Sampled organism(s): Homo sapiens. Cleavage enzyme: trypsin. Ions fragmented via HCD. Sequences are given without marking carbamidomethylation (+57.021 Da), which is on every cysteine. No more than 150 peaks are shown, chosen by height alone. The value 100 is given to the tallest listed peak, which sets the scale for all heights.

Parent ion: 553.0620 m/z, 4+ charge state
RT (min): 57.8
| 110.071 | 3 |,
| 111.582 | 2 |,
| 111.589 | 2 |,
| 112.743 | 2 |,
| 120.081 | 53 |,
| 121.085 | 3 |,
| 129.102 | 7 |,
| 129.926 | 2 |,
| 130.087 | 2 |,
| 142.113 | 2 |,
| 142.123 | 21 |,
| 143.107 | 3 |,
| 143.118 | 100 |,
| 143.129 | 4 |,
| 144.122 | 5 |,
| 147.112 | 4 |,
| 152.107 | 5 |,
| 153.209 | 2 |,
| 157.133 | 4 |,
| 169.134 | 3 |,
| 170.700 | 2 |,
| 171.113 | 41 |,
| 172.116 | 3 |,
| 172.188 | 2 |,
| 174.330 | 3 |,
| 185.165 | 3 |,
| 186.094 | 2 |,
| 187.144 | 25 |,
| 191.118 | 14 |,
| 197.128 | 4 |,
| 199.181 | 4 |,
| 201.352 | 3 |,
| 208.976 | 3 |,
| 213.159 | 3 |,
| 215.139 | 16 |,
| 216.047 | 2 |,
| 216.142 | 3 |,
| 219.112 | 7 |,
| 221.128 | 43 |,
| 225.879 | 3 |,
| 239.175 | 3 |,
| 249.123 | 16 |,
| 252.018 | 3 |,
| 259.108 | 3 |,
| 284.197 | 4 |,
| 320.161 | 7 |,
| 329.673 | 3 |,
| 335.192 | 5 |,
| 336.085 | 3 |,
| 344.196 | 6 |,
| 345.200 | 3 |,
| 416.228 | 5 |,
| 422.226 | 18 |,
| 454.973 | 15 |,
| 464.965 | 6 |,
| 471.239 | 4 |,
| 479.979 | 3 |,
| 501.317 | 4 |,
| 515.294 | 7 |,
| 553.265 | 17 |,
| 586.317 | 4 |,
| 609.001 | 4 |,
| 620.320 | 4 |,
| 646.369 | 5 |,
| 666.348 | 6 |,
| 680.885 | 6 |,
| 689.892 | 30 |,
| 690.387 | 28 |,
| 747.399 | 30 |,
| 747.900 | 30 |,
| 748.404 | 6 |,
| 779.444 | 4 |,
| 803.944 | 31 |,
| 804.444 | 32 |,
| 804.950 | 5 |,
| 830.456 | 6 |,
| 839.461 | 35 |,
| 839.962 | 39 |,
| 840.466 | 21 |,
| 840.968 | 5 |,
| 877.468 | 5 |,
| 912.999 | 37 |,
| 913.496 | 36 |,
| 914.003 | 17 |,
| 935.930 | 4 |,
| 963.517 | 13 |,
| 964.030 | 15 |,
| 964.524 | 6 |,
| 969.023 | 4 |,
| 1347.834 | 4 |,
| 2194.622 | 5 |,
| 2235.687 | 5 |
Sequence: AVLTFALDSVERKLLMSSTK (very high, 99%)
PTMs: none
Calculated mass: 2208.2188 Da
Precursor mass error: +0.0 ppm
Matched intensity: 76%
Bonds covered: 12 of 19
Organism: Homo sapiens
Neutral mass: 2208.219 Da
Order not shown by the fragments: A1-V2, V10-L14, L15-M16, S18-T19
Peaks accounted for:
120.081 immonium F
121.085 immonium F isotope
129.102 y1-H2O
130.087 y1-NH3
143.118 a2
144.122 a2 isotope
147.112 y1
171.113 b2
172.116 b2 isotope
185.165 int(VL-CO)
187.144 int(LT-CO)
191.118 int(FA-CO)
197.128 int(LT-H2O)
213.159 int(VL)
215.139 int(LT)
216.142 int(LT) isotope
219.112 int(FA)
221.128 int(TF-CO)
249.123 int(TF)
284.197 b3
320.161 int(TFA)
335.192 y3
422.226 y4
515.294 b14+++
609.001 y16+++
646.369 y11++
666.348 y6
680.885 y12-H2O++
689.892 y12++
747.399 y13++
747.900 y13++ isotope
748.404 y13++ 2nd isotope
803.944 y14++
804.444 y14++ isotope
804.950 y14++ 2nd isotope
830.456 y15-H2O++
839.461 y15++
839.962 y15++ isotope
840.466 y15++ 2nd isotope
840.968 y15++ 3rd isotope
912.999 y16++
913.496 y16++ isotope
914.003 y16++ 2nd isotope
963.517 y17++